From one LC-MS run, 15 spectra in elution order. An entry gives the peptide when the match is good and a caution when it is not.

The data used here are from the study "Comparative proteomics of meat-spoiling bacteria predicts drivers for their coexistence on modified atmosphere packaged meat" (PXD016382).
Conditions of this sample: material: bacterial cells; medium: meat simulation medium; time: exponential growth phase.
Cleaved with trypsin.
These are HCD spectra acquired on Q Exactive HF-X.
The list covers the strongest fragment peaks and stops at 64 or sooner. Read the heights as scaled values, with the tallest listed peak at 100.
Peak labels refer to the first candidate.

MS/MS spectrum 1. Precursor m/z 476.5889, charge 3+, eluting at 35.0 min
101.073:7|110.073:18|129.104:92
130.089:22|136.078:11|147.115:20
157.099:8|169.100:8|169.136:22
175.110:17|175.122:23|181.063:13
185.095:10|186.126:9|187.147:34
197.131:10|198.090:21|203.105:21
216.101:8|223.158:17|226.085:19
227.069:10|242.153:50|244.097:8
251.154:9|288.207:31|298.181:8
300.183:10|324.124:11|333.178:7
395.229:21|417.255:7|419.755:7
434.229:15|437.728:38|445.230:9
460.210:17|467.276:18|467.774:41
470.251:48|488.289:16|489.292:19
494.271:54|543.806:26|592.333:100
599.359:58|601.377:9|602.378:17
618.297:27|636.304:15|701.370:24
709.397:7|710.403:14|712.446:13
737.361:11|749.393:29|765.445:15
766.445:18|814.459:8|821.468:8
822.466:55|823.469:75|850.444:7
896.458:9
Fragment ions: 101.073 is a1, 175.122 is y1, 216.101 is a2, 226.085 is b2-H2O, 227.069 is b2-NH3, 244.097 is b2, 288.207 is y2, 324.124 is b3-NH3, 417.255 is y3, 437.728 is y7++, 470.251 is precursor-H2O+++, 494.271 is y8++, 543.806 is y9++, 592.333 is y10++
Likeliest peptide: QDPVIGRDEEIR with an M+1 precursor
How sure: confident, 99%
Backbone bonds with an ion: 7 of 11

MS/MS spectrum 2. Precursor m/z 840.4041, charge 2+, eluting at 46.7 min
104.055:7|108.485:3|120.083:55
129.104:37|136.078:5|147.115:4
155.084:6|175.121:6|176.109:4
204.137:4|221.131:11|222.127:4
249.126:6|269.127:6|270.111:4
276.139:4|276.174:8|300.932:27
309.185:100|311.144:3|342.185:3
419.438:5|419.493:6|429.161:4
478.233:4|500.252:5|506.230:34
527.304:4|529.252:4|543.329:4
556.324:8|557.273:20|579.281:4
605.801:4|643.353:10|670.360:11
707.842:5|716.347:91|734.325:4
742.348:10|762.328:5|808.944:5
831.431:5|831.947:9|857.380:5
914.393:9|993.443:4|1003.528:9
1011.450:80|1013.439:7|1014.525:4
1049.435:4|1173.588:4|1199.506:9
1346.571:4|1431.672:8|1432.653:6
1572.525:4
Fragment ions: 120.083 is immonium F, 129.104 is y1-H2O, 136.078 is immonium Y, 147.115 is y1, 204.137 is y2, 221.131 is a2, 249.126 is b2, 269.127 is internal PGN, 429.161 is internal PGNC[+57.0215], 500.252 is y6, 557.273 is y7, 670.360 is y8, 716.347 is y15++, 1003.528 is y11, 1431.672 is y15
Likeliest peptide: FTPGNC[+57.0215]YGLIGAN[-17.0265]GAGK
How sure: unlikely, 35%

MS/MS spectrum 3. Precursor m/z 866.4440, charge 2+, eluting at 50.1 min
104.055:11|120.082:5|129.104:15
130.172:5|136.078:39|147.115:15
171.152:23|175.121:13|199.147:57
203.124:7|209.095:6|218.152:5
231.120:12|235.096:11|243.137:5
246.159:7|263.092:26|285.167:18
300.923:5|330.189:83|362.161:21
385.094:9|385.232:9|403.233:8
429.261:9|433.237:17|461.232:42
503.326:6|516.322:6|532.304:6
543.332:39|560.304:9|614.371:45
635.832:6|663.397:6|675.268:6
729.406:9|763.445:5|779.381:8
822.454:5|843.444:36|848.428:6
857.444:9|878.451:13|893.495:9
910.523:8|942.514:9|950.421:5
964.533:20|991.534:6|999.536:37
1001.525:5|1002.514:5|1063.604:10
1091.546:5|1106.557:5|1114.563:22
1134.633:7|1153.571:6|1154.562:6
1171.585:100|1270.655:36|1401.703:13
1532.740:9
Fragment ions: 104.055 is immonium M, 171.152 is a2, 175.121 is y1, 199.147 is b2, 203.124 is internal VM-CO, 231.120 is internal VM, 235.096 is internal MM-CO, 246.159 is y2, 263.092 is internal MM, 330.189 is b3, 362.161 is internal VMM, 433.237 is a4, 461.232 is b4, 532.304 is a5, 543.332 is y5, 560.304 is b5, 614.371 is y6, 635.832 is y13++, 729.406 is y7, 843.444 is y8, 942.514 is y9, 999.536 is y10, 1114.563 is y11, 1153.571 is y12-H2O, 1154.562 is y12-NH3, 1171.585 is y12, 1270.655 is y13, 1401.703 is y14, 1532.740 is y15
Likeliest peptide: VVMMVGDGVNDAPSLAR with an M+1 precursor
How sure: confident, 99%
Backbone bonds with an ion: 13 of 16

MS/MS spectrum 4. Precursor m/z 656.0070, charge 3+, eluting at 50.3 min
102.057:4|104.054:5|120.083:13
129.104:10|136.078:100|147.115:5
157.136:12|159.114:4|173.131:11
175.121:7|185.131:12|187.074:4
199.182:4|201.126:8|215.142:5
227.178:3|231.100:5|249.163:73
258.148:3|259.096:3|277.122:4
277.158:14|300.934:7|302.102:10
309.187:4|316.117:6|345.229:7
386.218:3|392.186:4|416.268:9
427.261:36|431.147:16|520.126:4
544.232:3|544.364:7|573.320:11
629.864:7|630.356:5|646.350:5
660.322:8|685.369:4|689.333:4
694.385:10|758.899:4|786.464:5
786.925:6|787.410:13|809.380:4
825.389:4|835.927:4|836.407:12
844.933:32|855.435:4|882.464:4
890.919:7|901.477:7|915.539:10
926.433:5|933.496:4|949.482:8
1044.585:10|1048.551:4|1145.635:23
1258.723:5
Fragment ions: 102.057 is immonium E, 136.078 is immonium Y, 175.121 is y1, 187.074 is internal GE, 215.142 is internal IT, 231.100 is internal TE, 249.163 is a2, 259.096 is internal EE, 277.158 is b2, 302.102 is internal DGE, 316.117 is internal GEE, 345.229 is y3, 392.186 is b3, 416.268 is y4, 431.147 is internal DGEE, 544.364 is y5, 573.320 is y10++, 629.864 is y11++, 694.385 is y12++, 758.899 is y13++, 787.410 is y14++, 835.927 is y15-H2O++, 844.933 is y15++, 901.477 is y16++, 915.539 is y8, 1044.585 is y9, 1145.635 is y10, 1258.723 is y11
Likeliest peptide: YLDGEEITEEELKAGIR with an M+1 precursor
How sure: confident, 99%
Backbone bonds with an ion: 13 of 16

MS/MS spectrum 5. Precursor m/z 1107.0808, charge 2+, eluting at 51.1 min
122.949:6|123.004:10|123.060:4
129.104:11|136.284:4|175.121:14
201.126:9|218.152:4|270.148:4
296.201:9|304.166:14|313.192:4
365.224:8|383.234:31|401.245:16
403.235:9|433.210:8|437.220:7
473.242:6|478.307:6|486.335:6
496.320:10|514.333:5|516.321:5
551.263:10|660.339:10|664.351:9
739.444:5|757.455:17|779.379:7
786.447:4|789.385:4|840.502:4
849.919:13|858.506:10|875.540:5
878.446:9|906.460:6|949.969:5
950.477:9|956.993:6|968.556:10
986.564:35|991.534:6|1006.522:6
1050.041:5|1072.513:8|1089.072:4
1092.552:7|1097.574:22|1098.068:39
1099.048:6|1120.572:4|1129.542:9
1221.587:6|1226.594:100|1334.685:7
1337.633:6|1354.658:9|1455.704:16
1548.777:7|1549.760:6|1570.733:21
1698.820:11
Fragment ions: 175.121 is y1, 201.126 is b2, 296.201 is b3-H2O, 304.166 is y2, 383.234 is b4-H2O, 401.245 is b4, 433.210 is y3, 473.242 is internal KDTQ, 486.335 is a5, 496.320 is b5-H2O, 514.333 is b5, 660.339 is y5, 739.444 is b7-H2O, 757.455 is b7, 789.385 is y6, 849.919 is y14++, 858.506 is b8, 906.460 is y15++, 949.969 is y16++, 950.477 is y16++ 13C, 968.556 is b9-H2O, 986.564 is b9, 1006.522 is y17++, 1050.041 is y18++, 1072.513 is y8, 1097.574 is precursor-H2O++, 1098.068 is precursor-NH3++, 1129.542 is y9, 1226.594 is y10, 1337.633 is y11-NH3, 1354.658 is y11, 1455.704 is y12, 1570.733 is y13, 1698.820 is y14
Likeliest peptide: ISLSIKDTQPGPWENIEER with an M+1 precursor
How sure: confident, 99%
Backbone bonds with an ion: 16 of 18

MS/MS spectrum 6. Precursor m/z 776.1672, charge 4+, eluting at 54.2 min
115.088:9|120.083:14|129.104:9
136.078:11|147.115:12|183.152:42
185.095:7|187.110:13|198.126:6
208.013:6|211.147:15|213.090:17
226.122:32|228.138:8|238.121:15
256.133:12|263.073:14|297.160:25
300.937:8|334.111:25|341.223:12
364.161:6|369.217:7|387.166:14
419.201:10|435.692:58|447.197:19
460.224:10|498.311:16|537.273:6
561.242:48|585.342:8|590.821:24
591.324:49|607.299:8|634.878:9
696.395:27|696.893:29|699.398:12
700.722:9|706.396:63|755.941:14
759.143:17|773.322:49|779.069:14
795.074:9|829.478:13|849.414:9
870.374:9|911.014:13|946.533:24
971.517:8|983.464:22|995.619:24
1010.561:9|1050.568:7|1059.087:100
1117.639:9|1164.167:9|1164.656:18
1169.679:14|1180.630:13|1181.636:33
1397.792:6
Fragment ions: 120.083 is immonium F, 129.104 is y1-H2O, 136.078 is immonium Y, 147.115 is y1, 183.152 is internal PI-CO, 185.095 is internal SP, 187.110 is internal VS, 198.126 is internal PQ-CO, 211.147 is internal PI, 213.090 is internal PD, 226.122 is internal PQ, 228.138 is internal IN, 263.073 is b2, 297.160 is internal PQA, 334.111 is b3, 419.201 is a4, 447.197 is b4, 460.224 is internal PQAY, 498.311 is y9++, 561.242 is b5, 585.342 is y11++, 607.299 is internal PQAYF, 634.878 is y12++, 699.398 is y13++, 706.396 is y19+++, 755.941 is y14++, 773.322 is b7, 829.478 is y15++, 870.374 is b8, 911.014 is y16++, 946.533 is y17++, 983.464 is b9, 995.619 is y9, 1010.561 is y18++, 1050.568 is y19-NH3++, 1059.087 is y19++, 1164.167 is y21++, 1169.679 is y11, 1397.792 is y13
Likeliest peptide: M[+15.9949]DAINPDPIPQAYFLEVSSPGAERPLKK with an M+2 precursor
How sure: confident, 99%
Backbone bonds with an ion: 17 of 27

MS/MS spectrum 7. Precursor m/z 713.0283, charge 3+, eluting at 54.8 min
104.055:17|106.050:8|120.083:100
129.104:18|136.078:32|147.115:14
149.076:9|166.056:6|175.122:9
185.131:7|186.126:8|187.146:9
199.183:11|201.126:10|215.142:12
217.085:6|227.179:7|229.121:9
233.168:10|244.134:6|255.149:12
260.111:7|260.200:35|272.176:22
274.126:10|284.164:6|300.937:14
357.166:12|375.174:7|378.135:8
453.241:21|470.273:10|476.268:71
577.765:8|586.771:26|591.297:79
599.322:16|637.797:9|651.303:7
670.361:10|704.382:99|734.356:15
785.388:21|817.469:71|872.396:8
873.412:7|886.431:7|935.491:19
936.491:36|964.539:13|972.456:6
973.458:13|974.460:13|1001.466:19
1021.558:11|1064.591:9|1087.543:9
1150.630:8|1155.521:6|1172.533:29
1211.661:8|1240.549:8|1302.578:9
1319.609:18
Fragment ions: 120.083 is immonium F, 175.122 is y1, 185.131 is internal LA, 199.183 is internal LL-CO, 201.126 is internal LD-CO, 217.085 is internal DT, 227.179 is internal LL, 229.121 is internal LD, 255.149 is y2-NH3, 272.176 is y2, 476.268 is y4, 577.765 is b11-H2O++, 586.771 is b11++, 591.297 is y5, 599.322 is b5, 651.303 is b12-H2O++, 670.361 is b6, 704.382 is y6, 785.388 is b7, 817.469 is y7, 886.431 is b8, 964.539 is y8, 1001.466 is b9, 1021.558 is y9, 1172.533 is b11, 1302.578 is b12-NH3, 1319.609 is b12
Likeliest peptide: ERLAEADTDNGFLLDGFPR with an M+1 precursor
How sure: confident, 99%
Backbone bonds with an ion: 13 of 18

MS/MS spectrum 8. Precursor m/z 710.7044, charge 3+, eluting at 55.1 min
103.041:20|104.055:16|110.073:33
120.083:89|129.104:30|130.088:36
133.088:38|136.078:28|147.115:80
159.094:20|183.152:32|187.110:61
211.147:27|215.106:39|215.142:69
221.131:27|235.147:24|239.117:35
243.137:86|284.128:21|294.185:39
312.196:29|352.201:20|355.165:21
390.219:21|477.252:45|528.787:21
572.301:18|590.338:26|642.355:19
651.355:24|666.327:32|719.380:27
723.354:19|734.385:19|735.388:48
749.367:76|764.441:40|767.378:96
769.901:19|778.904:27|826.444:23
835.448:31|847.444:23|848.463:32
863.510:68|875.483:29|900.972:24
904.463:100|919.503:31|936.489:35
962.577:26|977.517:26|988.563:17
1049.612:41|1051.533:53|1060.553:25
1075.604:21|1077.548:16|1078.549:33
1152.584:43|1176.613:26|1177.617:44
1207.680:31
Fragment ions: 110.073 is immonium H, 120.083 is immonium F, 129.104 is y1-H2O, 130.088 is y1-NH3, 147.115 is y1, 159.094 is immonium W, 183.152 is internal PL-CO, 211.147 is internal PL, 215.142 is internal LT, 239.117 is b2, 243.137 is internal EI, 294.185 is internal TPL-H2O, 312.196 is internal TPL, 352.201 is b3, 390.219 is y3, 477.252 is y4, 590.338 is y5, 666.327 is b6, 719.380 is y6, 749.367 is b7-H2O, 767.378 is b7, 847.444 is y7, 904.463 is y8, 977.517 is b9, 1051.533 is y9, 1060.553 is b10-H2O, 1152.584 is y10
Likeliest peptide: THLQDATPLTFGQEISGWK with an M+1 precursor
How sure: confident, 99%
Backbone bonds with an ion: 13 of 18

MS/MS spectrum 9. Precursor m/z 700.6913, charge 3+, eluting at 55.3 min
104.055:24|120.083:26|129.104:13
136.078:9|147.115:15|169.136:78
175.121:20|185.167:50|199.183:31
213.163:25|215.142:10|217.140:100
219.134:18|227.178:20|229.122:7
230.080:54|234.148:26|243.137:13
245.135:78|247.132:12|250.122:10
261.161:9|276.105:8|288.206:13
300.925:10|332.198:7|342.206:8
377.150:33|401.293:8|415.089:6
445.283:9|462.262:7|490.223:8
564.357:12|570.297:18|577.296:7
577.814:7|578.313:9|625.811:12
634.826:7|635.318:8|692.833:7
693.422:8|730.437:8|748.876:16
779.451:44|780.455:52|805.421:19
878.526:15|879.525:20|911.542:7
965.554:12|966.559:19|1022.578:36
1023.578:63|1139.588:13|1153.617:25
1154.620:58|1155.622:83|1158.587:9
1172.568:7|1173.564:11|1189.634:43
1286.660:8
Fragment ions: 120.083 is immonium F, 129.104 is y1-H2O, 147.115 is y1, 230.080 is b2, 234.148 is y2, 377.150 is b3, 462.262 is y4, 570.297 is y10++, 577.296 is y5, 625.811 is y11-H2O++, 634.826 is y11++, 748.876 is y13++, 805.421 is y14++, 1139.588 is y10, 1158.587 is b10
Likeliest peptide: DNFLILDEPTNHLDIDSK with an M+1 precursor
How sure: confident, 99%
Backbone bonds with an ion: 11 of 17

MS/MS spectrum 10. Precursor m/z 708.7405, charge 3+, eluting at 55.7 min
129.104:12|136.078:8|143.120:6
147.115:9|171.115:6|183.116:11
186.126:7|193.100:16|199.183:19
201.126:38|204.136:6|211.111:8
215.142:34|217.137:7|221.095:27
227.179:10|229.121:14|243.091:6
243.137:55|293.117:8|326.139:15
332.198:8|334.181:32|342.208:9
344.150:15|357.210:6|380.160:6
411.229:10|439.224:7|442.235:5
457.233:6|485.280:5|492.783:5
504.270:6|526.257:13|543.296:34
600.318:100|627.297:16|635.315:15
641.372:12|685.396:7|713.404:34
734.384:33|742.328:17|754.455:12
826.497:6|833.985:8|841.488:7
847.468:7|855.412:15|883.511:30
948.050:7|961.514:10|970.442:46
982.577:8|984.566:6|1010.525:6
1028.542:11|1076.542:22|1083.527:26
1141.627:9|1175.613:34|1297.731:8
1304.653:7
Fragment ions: 129.104 is y1-H2O, 147.115 is y1, 186.126 is y2-H2O, 201.126 is a2, 204.136 is y2, 211.111 is b2-H2O, 229.121 is b2, 326.139 is b3-H2O, 332.198 is y4, 342.208 is internal EIV, 344.150 is b3, 357.210 is y8++, 439.224 is b4-H2O, 457.233 is b4, 526.257 is b5-H2O, 543.296 is y6, 600.318 is y7, 641.372 is y14++, 713.404 is y8, 826.497 is y9, 833.985 is y18++, 883.511 is y10, 948.050 is y20++, 982.577 is y11, 1010.525 is b10-H2O, 1028.542 is b10, 1141.627 is b11, 1297.731 is b13
Likeliest peptide: EVDISIGKGEIVGLLGPNGAGK with an M+1 precursor
How sure: confident, 99%
Backbone bonds with an ion: 14 of 21

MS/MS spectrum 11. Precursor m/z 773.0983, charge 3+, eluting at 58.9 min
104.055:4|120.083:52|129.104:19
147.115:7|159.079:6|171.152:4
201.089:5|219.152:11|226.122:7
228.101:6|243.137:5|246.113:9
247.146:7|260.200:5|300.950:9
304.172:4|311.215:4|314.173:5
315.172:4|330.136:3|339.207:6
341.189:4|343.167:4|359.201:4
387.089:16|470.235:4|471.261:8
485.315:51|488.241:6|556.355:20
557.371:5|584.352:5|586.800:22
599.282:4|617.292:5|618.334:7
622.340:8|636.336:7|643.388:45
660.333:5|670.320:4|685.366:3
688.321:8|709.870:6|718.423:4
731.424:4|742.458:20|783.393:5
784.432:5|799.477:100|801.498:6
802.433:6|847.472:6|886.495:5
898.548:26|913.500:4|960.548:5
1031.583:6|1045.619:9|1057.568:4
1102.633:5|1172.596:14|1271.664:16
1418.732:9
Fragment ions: 120.083 is immonium F, 129.104 is y1-H2O, 147.115 is y1, 159.079 is b2, 201.089 is internal EA, 219.152 is internal VF-CO, 226.122 is internal APG, 228.101 is b3-H2O, 243.137 is internal LE, 246.113 is b3, 247.146 is internal VF, 260.200 is y2, 304.172 is internal FVG, 314.173 is internal EAL, 315.172 is internal GVSA, 330.136 is internal EEA, 339.207 is internal PGAL, 341.189 is b4-H2O, 343.167 is internal GADV, 359.201 is b4, 470.235 is b5-H2O, 485.315 is y5, 488.241 is b5, 556.355 is y6, 586.800 is b12++, 599.282 is b6-H2O, 617.292 is b6, 636.336 is b13++, 643.388 is y7, 660.333 is a7, 670.320 is b7-H2O, 688.321 is b7, 709.870 is b14++, 742.458 is y8, 783.393 is b8-H2O, 799.477 is y9, 898.548 is y10, 1045.619 is y11, 1057.568 is b11, 1172.596 is b12, 1271.664 is b13, 1418.732 is b14
Likeliest peptide: TGSLEEALKGADVFVGVSAPGALK with an M+1 precursor
How sure: confident, 99%
Backbone bonds with an ion: 17 of 23

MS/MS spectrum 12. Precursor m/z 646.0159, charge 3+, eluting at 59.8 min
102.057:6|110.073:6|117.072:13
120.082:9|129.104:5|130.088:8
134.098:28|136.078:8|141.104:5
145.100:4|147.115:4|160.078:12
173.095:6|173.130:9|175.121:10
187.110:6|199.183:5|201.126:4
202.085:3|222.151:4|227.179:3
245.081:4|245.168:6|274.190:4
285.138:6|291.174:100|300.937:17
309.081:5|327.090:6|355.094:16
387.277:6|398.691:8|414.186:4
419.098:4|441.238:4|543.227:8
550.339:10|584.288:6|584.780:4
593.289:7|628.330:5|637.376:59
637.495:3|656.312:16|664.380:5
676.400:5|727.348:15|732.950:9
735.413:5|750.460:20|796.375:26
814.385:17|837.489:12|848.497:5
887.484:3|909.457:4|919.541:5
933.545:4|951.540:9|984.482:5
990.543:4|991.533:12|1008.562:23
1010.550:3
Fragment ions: 102.057 is immonium E, 110.073 is immonium H, 120.082 is immonium F, 136.078 is immonium Y, 173.130 is internal SL-CO, 175.121 is y1, 201.126 is internal SL, 202.085 is internal NS, 274.190 is y2, 285.138 is b2, 387.277 is y3, 398.691 is b7-H2O++, 414.186 is b3, 543.227 is b4, 550.339 is y4, 584.288 is b11-H2O++, 584.780 is b11-NH3++, 593.289 is b11++, 637.376 is y5, 656.312 is b5, 727.348 is b6, 750.460 is y6, 796.375 is b7-H2O, 814.385 is b7, 837.489 is y7, 909.457 is b8-H2O, 951.540 is y8, 990.543 is y9-H2O, 991.533 is y9-NH3, 1008.562 is y9
Likeliest peptide: HFEELASLGNSISYLVR with an M+1 precursor
How sure: confident, 99%
Backbone bonds with an ion: 15 of 16

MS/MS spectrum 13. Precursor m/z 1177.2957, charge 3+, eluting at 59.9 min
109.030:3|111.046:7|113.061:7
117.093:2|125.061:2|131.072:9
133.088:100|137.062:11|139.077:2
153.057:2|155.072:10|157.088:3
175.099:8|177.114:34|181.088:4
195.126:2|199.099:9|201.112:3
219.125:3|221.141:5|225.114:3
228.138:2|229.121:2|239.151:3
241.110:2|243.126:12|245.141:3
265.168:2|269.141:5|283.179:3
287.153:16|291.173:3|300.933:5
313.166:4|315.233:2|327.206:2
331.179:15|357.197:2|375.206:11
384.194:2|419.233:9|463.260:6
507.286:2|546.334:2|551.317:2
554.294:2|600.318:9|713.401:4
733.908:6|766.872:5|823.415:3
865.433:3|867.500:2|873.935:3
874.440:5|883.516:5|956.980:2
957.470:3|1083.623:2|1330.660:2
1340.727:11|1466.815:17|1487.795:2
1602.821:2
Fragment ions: 228.138 is b2, 357.197 is y8++, 600.318 is y7, 713.401 is y8, 733.908 is y16++, 766.872 is b14++, 823.415 is b15++, 865.433 is b16-NH3++, 873.935 is b16++, 874.440 is b16++ 13C, 883.516 is y10, 1083.623 is y12, 1330.660 is b12, 1466.815 is y16
Likeliest peptide: NINVSYFGHNALSDITTTIPTGQSIGIIGPNGAGK with an M+2 precursor
How sure: probable, 90%
Backbone bonds with an ion: 10 of 34

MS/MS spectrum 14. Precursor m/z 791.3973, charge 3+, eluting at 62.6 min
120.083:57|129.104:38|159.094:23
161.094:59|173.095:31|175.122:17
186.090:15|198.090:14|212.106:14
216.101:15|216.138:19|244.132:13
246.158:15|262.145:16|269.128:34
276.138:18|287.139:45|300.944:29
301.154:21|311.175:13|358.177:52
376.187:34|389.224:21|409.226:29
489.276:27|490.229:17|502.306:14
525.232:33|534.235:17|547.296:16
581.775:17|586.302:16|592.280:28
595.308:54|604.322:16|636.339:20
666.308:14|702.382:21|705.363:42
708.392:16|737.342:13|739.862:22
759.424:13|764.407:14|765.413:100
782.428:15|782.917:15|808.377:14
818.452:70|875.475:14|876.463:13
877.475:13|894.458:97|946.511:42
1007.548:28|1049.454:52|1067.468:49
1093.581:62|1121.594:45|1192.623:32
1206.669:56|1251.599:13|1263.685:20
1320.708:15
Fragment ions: 159.094 is immonium W, 175.122 is y1, 246.158 is y2, 409.226 is y3, 525.232 is b11-H2O++, 534.235 is b11++, 581.775 is b12-H2O++, 595.308 is y4, 666.308 is b6, 708.392 is y5, 737.342 is b7, 739.862 is b15++, 765.413 is y6, 782.917 is y14++, 808.377 is b8, 876.463 is y7-H2O, 894.458 is y7, 1007.548 is y8, 1049.454 is b11-H2O, 1067.468 is b11, 1121.594 is y9, 1192.623 is y10, 1251.599 is b13
Likeliest peptide: N[+0.9840]GWGHIAADGSIANLEGLWYAR
How sure: probable, 95%
Backbone bonds with an ion: 14 of 21

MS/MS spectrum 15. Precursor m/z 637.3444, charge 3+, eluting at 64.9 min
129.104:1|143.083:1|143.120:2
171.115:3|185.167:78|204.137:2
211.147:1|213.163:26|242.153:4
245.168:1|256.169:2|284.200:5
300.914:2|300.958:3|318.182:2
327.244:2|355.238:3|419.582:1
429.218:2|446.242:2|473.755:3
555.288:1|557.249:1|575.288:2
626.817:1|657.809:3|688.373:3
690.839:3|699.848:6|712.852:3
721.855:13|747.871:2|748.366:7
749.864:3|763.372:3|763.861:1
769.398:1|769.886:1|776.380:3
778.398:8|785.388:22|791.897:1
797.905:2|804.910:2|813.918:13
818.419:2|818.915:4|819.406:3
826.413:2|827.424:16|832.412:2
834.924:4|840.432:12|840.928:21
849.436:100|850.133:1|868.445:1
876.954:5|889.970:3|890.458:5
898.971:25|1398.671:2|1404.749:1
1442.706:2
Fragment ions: 129.104 is y1-H2O, 143.083 is internal AA, 143.120 is internal VA-CO, 171.115 is internal VA, 185.167 is a2, 204.137 is y2, 211.147 is internal LP, 213.163 is b2, 242.153 is internal VAA, 256.169 is internal AAL, 284.200 is b3, 318.182 is y3, 327.244 is a4, 355.238 is b4, 429.218 is y4-NH3, 446.242 is y4, 473.755 is y8-H2O++, 575.288 is y5, 688.373 is y6, 712.852 is y12-H2O++, 721.855 is y12++, 769.398 is y13-H2O++, 769.886 is y13-NH3++, 778.398 is y13++, 804.910 is y14-H2O++, 813.918 is y14++, 840.432 is y15-H2O++, 840.928 is y15-NH3++, 849.436 is y15++, 889.970 is y16-H2O++, 890.458 is y16-NH3++, 898.971 is y16++, 1442.706 is y12
Likeliest peptide: IVAALPTLEYILEQNGK and a calcium ion in place of two protons (+37.947 Da), position not fixed by the fragments
How sure: possible, 45%
Other contenders: IVAALPTIEYILEQNGK, carrying a calcium ion in place of two protons (+37.947 Da) at an undetermined site - possible, 45%